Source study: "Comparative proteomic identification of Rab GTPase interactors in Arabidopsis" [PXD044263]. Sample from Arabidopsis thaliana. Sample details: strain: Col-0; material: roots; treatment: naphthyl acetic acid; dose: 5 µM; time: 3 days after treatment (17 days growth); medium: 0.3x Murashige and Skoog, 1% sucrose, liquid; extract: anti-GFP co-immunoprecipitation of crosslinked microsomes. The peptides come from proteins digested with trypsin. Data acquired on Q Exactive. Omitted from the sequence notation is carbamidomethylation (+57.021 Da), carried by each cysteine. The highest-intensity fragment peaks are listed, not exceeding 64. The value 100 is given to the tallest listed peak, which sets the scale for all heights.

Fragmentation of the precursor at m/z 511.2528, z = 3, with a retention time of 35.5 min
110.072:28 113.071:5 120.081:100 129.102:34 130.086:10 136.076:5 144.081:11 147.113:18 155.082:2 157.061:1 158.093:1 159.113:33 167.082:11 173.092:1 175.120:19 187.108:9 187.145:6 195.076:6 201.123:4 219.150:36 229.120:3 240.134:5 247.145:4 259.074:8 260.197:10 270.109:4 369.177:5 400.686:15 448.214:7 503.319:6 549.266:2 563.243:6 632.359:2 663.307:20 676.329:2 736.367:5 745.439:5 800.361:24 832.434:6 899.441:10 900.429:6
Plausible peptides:
  FVEASVVHNTGSER | 0.99
Modifications: none | Formula: C65H102N20O23 | Calculated mass: 1530.7427 Da | Error: -4.0 ppm | Explained intensity: 63% | Bond coverage: 7 of 13 | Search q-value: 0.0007 | Taxon: Arabidopsis thaliana
Peak annotations:
110.072 28 H immonium
113.071 5 ?
120.081 100 F immonium
129.102 34 ?
130.086 10 ?
136.076 5 ?
144.081 11 ?
147.113 18 ?
155.082 2 ?
157.061 1 ?
158.093 1 y1-NH3
159.113 33 int SV-CO
167.082 11 ?
173.092 1 ?
175.120 19 y1
187.108 9 int SV
187.145 6 ?
195.076 6 ?
201.123 4 int VE-CO
219.150 36 a2
229.120 3 int VE
240.134 5 ?
247.145 4 b2
259.074 8 ?
260.197 10 ?
270.109 4 ?
369.177 5 ?
400.686 15 y7++
448.214 7 y4
503.319 6 ?
549.266 2 y5
563.243 6 ?
632.359 2 ?
663.307 20 y6
676.329 2 ?
736.367 5 ?
745.439 5 ?
800.361 24 y7
832.434 6 ?
899.441 10 y8
900.429 6 ?